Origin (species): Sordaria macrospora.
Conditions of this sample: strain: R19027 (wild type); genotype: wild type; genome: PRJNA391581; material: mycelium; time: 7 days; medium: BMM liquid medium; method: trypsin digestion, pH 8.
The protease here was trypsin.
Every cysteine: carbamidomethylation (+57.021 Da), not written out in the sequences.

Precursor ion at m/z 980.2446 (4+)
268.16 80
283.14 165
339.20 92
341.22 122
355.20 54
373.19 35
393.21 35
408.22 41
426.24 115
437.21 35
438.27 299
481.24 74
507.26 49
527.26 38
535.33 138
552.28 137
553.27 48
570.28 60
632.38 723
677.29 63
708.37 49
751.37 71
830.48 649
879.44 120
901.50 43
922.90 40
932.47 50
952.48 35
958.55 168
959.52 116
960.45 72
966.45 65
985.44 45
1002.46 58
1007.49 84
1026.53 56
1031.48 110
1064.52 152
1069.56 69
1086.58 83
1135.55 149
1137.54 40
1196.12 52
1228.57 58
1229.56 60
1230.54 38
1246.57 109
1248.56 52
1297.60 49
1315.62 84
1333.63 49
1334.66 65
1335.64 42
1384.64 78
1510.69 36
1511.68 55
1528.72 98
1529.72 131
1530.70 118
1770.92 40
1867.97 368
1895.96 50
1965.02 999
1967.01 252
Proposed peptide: NTPSVAPM(+15.99)TSPFPGQPGIASPPPTGGPFQQGAPTPPPPPK
P(correct): 0.90
Modified residues: oxidation on M8
Precursor error: +0.9 ppm
Matched intensity: 68%
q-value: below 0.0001
Protein match: Protein transport protein SEC31 (SMACR_06728, A0A8S8ZL78)
Protein positions: 919-958
Measured neutral mass: 3916.949 Da
Order not fixed by the main ion series: N1-A6, P7-S10, P11-F12, P13-Q15, P16-A19, P23-Q30, G31-A32, P33-T34, P38-K40
Ion assignments: PGQ internal 283.14; PGIA internal 339.20; y3 341.22; PSVA internal 355.20; PFQ internal 373.19; PPPT internal 393.21; PGIAS internal 426.24; PGQPG internal 437.21; y4 438.27; b5-18 481.24; PPPTGG internal 507.26; PFPGQ internal 527.26; y5 535.33; b6-18 552.28; b6 570.28; y6 632.38; PM(+15.99)TSPF internal 677.29; y8 830.48; y10 958.55; b10 1002.46; y21(2+) 1026.53; y11-17 1069.56; b12-18 1228.57; b12-17 1229.56; b12 1246.57; b15-18 1510.69; b15-17 1511.68; b15 1528.72; b15 13C 1529.72; y18 1770.92; y19 1867.97; y20 1965.02